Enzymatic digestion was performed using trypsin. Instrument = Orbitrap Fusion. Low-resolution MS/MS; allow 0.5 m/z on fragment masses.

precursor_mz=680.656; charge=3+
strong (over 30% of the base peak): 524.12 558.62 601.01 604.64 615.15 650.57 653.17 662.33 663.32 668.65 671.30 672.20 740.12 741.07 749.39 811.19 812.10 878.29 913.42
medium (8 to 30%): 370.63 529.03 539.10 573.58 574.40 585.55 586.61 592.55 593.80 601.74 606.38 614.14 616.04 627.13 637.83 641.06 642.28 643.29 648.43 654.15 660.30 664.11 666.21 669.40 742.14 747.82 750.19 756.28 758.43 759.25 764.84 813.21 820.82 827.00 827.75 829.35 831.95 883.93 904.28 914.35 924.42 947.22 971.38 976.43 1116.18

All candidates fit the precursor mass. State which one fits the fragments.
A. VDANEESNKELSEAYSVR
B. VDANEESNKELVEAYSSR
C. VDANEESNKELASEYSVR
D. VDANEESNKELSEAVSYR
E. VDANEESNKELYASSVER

C, that is, VDANEESNKELASEYSVR. The number of matched b and y ions is 15 for A, 13 for B, 19 for C, 14 for D and 12 for E.

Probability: 0.99
What each peak is: 524.12 (y4); 653.17 (y5); 740.12 (y6); 370.63 (y6^2); 811.19 (y7); 924.42 (y8); 648.43 (y11^2); 756.28 (y13^2); 820.82 (y14^2); 878.29 (y15^2); 913.42 (y16^2); 529.03 (b5); 1116.18 (b10); 558.62 (b10^2); 615.15 (b11^2); 650.57 (b12^2); 883.93 (b16^2); 641.06 (b6-NH3)